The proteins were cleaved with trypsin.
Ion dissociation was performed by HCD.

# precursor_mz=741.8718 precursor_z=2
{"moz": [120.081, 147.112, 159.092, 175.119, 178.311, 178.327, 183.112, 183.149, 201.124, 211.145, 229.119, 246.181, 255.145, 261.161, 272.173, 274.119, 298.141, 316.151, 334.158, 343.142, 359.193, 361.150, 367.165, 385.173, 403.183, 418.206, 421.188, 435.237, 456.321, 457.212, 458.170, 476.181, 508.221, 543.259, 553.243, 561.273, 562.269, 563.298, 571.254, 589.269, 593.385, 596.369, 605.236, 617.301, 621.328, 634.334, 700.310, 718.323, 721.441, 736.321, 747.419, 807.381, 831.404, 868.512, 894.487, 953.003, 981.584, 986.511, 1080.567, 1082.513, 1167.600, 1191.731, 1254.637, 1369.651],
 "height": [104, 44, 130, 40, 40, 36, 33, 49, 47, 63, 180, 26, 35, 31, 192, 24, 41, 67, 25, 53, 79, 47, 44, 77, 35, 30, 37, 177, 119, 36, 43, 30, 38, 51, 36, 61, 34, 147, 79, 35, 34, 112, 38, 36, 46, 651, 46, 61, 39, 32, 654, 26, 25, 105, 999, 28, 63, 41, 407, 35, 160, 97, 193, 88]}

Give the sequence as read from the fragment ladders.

A precursor at m/z 741.8718 with charge 2+ means a neutral mass of 1481.729 Da.

Start at 19.018 (water plus a proton) and follow the y series from the C-terminus:
y1 175.119: +156.101 = R
y2 272.173: +97.054 = P
y3 435.237: +163.064 = Y
y4 563.298: +128.061 = Q
y5 634.334: +71.036 = A
y6 747.419: +113.085 = L/I
y7 894.487: +147.068 = F
y8 1080.567: +186.080 = W
y9 1167.600: +87.033 = S
y10 1254.637: +87.037 = S
y11 1369.651: +115.014 = D
Step from the last y ion to MH+: 113.09 = L/I

The b series is read from the N-terminus and starts from a proton (1.007):
b2 229.119: +228.112 = a gap consistent with D + L/I, or E + V, or M + P
b3 316.151: +87.032 = S
b4 403.183: +87.032 = S
b5 589.269: +186.086 = W

The spectrum matches LDSSWFIAQYPR, whose calculated mass is 1481.730 Da. Telling L from I takes more than these masses.

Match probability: 99%
Fragment assignments: 894.487 is y7+, 747.419 is y6+, 634.334 is y5+, 1080.567 is y8+, 1254.637 is y10+, 272.173 is y2+, 229.119 is b2+, 435.237 is y3+, 1167.600 is y9+, 563.298 is y4+, 159.092 is immonium W, 120.081 is immonium F, 1369.651 is y11+, 571.254 is b5-H2O+, 385.173 is b4-H2O+, 316.151 is b3+, 718.323 is b6-H2O+, 561.273 is a5+, 343.142 is internal-SSW-H2O, 201.124 is a2+, 361.150 is internal-SSW, 298.141 is b3-H2O+, 175.119 is y1+, 508.221 is internal-SSWF, 421.188 is internal-SWF, 617.301 is y5-NH3+, 403.183 is b4+, 589.269 is b5+, 255.145 is y2-NH3+, 261.161 is internal-FI, 418.206 is y3-NH3+, 476.181 is internal-DSSW, 831.404 is b7-H2O+, 334.158 is internal-WF, 274.119 is internal-SW